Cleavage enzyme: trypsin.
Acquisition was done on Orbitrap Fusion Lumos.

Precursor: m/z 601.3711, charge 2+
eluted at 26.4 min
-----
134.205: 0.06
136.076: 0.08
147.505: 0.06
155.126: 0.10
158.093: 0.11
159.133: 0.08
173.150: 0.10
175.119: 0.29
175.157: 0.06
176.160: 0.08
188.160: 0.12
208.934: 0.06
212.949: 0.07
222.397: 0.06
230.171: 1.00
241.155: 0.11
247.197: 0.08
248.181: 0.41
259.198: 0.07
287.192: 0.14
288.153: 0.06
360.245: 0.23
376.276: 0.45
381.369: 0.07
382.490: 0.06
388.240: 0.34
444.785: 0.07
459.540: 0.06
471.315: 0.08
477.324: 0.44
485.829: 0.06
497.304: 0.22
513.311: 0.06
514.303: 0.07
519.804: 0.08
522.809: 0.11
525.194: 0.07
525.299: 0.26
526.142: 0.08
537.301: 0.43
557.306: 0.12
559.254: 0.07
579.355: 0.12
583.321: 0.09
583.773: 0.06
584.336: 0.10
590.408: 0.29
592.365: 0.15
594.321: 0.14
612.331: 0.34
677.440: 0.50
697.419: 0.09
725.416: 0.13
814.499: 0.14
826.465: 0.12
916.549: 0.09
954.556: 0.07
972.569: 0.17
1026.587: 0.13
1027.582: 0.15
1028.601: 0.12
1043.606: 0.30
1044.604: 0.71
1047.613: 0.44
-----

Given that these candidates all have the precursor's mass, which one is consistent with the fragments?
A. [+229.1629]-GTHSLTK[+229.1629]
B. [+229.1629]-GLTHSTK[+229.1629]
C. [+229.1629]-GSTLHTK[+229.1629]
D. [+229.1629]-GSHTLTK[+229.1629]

Option A. Totals of matched b and y ions: 11 for A, 5 for B, 5 for C and 7 for D.

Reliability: 0.99
Peak assignments: 376.276 [y1], 477.324 [y2], 590.408 [y3], 677.440 [y4], 814.499 [y5], 287.192 [b1], 388.240 [b2], 525.299 [b3], 612.331 [b4], 725.416 [b5], 826.465 [b6], 594.321 [b4-H2O], 259.198 [a1], 360.245 [a2], 497.304 [a3], 584.336 [a4], 697.419 [a5], 592.365 [parent-H2O(2+)], 230.171 [whole tag]